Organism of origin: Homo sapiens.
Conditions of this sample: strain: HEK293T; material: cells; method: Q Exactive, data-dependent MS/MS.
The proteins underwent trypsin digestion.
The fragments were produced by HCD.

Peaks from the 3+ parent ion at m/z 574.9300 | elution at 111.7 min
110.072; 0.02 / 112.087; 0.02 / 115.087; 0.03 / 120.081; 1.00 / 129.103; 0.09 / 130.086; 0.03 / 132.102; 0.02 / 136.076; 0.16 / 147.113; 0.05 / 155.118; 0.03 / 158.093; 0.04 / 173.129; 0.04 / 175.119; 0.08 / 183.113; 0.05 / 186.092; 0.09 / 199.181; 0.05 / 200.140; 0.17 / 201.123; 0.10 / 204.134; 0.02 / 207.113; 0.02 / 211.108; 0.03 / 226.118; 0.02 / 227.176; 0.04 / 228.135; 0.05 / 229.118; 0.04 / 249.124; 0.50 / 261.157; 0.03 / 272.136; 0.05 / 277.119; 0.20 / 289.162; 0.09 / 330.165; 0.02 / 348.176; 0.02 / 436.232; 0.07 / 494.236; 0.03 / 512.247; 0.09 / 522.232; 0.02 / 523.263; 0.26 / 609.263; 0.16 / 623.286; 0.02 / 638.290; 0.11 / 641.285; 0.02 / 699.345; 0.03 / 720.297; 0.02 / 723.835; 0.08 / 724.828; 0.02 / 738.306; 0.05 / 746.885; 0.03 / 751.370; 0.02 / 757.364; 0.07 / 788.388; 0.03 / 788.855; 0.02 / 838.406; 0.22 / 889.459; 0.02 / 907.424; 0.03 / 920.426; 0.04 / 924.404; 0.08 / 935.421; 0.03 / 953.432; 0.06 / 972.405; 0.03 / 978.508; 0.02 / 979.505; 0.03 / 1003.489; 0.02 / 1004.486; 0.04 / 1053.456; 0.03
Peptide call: FESSYRN[Deamidated]SLDSFGGR
Probability: 99%
Modifications: deamidation on N7
Calculated monoisotopic mass: 1721.7645 Da
Precursor error: +2.1 ppm
Intensity explained: 66%
Backbone bonds with an ion: 9 of 14
From protein: DBIRD complex subunit ZNF326 (ZNF326, Q5BKZ1)
Position in protein: 111-125
Protein's organism: Homo sapiens
Observed mass: 1721.768 Da
Residues the ladder does not order: F1-E2, S3-R6
Ion assignments:
m/z 112.087: immonium R-NH3
m/z 120.081: immonium F
m/z 136.076: immonium Y
m/z 158.093: y1-NH3
m/z 173.129: internal-SL-CO
m/z 175.119: y1
m/z 183.113: internal-SL-H2O
m/z 201.123: internal-SL
m/z 229.118: internal-LD
m/z 249.124: a2
m/z 272.136: y3-NH3
m/z 277.119: b2
m/z 289.162: y3
m/z 436.232: y4
m/z 494.236: internal-SSYR
m/z 522.232: internal-SYRN[Deamidated]
m/z 523.263: y5
m/z 638.290: y6
m/z 723.835: y13^2+
m/z 751.370: y7
m/z 838.406: y8
m/z 935.421: y9-H2O
m/z 953.432: y9
m/z 972.405: b8